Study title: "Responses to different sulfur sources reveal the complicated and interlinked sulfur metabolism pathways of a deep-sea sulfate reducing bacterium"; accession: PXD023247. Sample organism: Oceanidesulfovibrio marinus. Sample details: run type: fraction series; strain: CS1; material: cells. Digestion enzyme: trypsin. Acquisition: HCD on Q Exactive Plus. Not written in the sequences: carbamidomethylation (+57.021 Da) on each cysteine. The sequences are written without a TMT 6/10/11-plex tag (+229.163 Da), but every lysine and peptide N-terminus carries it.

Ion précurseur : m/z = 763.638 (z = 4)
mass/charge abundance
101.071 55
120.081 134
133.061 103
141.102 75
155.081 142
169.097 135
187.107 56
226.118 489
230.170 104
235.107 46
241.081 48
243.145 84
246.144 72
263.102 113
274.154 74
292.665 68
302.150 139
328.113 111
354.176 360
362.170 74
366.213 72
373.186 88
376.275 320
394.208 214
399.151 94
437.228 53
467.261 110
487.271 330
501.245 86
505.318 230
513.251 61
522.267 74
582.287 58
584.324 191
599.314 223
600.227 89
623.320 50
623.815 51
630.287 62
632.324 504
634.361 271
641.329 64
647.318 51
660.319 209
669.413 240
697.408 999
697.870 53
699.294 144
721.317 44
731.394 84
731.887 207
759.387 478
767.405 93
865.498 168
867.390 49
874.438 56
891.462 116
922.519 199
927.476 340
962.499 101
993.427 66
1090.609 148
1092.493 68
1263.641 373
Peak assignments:
101.071  imm Q
120.081  imm F
141.102  int PA-CO
155.081  int GP
169.097  int PA
226.118  int PAG
230.170  cleaved tag
302.150  int PGF
328.113  int PDD
373.186  int PGFA
376.275  y1+
394.208  int PAGPA
399.151  int APDD
437.228  y5-H2O++
487.271  b3+
501.245  int PGFAQ
505.318  y2+
584.324  b4+
600.227  int PDDASN
623.320  y9-H2O++
623.815  y9-NH3++
630.287  int PGFAQE
632.324  y9++
634.361  y3+
669.413  a5+
697.408  b5+
759.387  precursor-NH3++++
865.498  b7+
874.438  y5-NH3+
891.462  y5+
922.519  b8+
962.499  y6+
1090.609  b10+
1263.641  y9+
Peptide call: AGEPIPAGPAPDDASNVPGFAQEEEK
How sure: 0.90
Calculated monoisotopic mass: 3050.5239 Da; Matched intensity: 69%; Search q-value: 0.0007; Source protein: ATP-dependent protease ATPase subunit HslU (hslU, A0A6P1ZLK7); Precursor neutral mass: 3050.523 Da; Stretches of unproven order: A1-E3, P6-A7, P9-A10, P11-V17, P18-F20, Q22-E23